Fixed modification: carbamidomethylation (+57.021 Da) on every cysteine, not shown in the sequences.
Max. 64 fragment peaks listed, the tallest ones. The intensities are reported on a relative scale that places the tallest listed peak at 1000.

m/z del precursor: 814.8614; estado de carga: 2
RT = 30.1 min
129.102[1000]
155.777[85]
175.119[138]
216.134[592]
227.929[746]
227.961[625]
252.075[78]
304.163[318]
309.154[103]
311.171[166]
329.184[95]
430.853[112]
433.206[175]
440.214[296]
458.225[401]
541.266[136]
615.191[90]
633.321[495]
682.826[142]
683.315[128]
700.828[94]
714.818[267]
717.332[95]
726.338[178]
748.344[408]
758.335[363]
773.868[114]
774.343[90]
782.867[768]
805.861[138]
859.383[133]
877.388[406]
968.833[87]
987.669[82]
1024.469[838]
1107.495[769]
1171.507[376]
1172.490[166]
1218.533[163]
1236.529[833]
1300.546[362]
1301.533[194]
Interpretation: [Acetyl]-ASKEM[Oxidation]FEDTVEER - very high
Calculated monoisotopic mass: 1627.7036 Da
Precursor mass error: +2.9 ppm
Share of listed intensity explained: 62%
Cleavages seen: 11 of 12
Order not fixed by the main ion series: T9-V10
Ions assigned: y1 (175.119); internal SK (216.134); y2 (304.163); b3-H2O (311.171); b3 (329.184); y3 (433.206); b4-H2O (440.214); b4 (458.225); b5-CH4SO (541.266); y5 (633.321); y11-CH4SO^2+ (682.826); y11^2+ (714.818); y12-CH4SO^2+ (726.338); y6 (748.344); y12^2+ (758.335); prec-CH4SO^2+ (782.867); prec-H2O^2+ (805.861); y7-H2O (859.383); y7 (877.388); y8 (1024.469); y9-CH4SO (1107.495); y9 (1171.507); y10 (1300.546)

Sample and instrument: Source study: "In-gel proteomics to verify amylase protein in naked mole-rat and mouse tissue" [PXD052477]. The study's record names Mus musculus and Heterocephalus glaber. Conditions of this sample: extract: in-gel tryptic digest. Protease for the digest: trypsin. Setup: Orbitrap Exploris 480, HCD.